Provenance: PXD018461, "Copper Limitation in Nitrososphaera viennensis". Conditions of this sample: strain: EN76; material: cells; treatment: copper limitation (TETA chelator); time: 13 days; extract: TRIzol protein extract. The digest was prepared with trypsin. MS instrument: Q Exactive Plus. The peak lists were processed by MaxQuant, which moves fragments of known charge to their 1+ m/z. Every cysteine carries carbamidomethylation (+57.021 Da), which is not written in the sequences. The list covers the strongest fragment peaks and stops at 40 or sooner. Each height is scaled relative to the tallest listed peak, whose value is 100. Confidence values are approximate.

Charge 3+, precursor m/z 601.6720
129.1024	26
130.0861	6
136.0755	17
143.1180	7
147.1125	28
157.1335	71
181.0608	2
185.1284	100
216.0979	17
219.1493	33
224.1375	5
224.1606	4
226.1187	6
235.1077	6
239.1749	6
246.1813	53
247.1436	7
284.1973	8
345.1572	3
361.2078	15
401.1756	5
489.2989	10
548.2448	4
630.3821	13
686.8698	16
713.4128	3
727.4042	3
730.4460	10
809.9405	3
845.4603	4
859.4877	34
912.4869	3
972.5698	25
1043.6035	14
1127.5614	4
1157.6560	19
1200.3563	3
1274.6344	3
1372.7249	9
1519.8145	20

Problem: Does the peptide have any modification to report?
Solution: No reportable modification.

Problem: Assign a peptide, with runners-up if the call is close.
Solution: LAVFSQNAIEQLKDVK
Conf.: firm

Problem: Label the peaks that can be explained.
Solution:
129.1024  y1-H2O
130.0861  y1-NH3
147.1125  y1
157.1335  a2
185.1284  b2
216.0979  int(SQ)
219.1493  int(VF-CO)
235.1077  int(FS)
246.1813  y2
247.1436  int(VF)
284.1973  b3
361.2078  y3
401.1756  int(SQNA)
489.2989  y4
686.8698  y12++
713.4128  y6-NH3
730.4460  y6
809.9405  y14++
845.4603  y15++
859.4877  y7
972.5698  y8
1043.6035  y9
1157.6560  y10
1372.7249  y12
1519.8145  y13

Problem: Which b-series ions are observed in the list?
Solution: b2 and b3.

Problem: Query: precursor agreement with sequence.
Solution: Compared with the calculated m/z (601.6719), the error amounts to +0.2 ppm.

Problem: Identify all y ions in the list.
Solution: y1, y2, y3, y4, y6, y7, y8, y9, y10, y12, y13, y14 and y15.